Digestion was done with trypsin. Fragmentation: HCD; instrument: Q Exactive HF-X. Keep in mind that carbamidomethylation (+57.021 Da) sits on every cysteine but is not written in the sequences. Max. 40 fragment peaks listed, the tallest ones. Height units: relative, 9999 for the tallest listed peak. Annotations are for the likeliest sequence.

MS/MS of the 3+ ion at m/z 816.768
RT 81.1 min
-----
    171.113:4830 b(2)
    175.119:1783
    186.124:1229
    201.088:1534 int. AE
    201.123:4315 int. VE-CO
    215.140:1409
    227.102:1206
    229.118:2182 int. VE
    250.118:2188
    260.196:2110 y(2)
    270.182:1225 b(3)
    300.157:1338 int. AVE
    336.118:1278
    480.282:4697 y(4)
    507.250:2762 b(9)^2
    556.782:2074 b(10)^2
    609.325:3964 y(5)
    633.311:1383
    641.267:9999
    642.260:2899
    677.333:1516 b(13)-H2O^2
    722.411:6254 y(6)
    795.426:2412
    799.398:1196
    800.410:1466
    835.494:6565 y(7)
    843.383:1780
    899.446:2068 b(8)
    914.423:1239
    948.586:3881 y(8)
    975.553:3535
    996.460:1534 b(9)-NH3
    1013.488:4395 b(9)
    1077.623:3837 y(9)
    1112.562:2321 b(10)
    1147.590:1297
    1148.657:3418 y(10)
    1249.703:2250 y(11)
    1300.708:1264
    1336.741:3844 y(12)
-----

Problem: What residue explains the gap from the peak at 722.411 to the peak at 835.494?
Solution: Observed difference: 113.083. Matching residue: leucine or isoleucine (L/I). Residue mass: 113.084.

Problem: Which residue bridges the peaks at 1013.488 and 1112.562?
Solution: Subtraction gives 99.074, which matches the residue mass of valine (V) (99.068).

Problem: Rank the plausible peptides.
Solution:
1. VAVEKDQENVSTAELLLEGYLK: 0.99

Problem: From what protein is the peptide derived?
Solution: Uncharacterized protein (Esi_0071_0036, D7G625), residues 421 to 442.

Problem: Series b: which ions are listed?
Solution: b2, b3, b8, b9 and b10.

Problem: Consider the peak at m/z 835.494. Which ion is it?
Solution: m/z 835.494 corresponds to y(7), i.e. the last 7 residues (LLEGYLK), charge 1+.

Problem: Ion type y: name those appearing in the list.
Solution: y2, y4, y5, y6, y7, y8, y9, y10, y11 and y12.